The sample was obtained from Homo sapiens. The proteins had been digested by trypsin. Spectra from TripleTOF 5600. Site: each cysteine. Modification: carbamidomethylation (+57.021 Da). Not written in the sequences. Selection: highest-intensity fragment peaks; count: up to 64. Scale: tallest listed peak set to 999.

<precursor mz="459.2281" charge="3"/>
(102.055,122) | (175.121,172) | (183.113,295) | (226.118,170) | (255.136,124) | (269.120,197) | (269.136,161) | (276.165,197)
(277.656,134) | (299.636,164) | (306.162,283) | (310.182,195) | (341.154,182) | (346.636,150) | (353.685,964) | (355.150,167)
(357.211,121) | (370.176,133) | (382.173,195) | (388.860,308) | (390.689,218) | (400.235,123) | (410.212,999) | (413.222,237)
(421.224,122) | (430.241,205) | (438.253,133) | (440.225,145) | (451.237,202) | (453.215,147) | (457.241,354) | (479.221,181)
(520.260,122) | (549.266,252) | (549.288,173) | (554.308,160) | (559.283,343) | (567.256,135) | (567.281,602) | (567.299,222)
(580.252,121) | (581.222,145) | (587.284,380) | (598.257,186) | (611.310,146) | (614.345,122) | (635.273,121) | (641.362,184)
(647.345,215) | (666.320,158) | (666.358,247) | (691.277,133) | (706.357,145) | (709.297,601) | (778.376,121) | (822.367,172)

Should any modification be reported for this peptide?
No modification to report.

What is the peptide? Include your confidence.
GPAPQDQAGPGGAPR
Confidence: 0.95

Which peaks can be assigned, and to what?
y1 = 175.121 | b3 = 226.118 | y6²⁺ = 277.656 | y7²⁺ = 306.162 | y4 = 400.235 | y5-NH3 = 440.225 | b5 = 451.237 | y6 = 554.308 | y12-NH3²⁺ = 567.281 | y13²⁺ = 611.310 | b9 = 822.367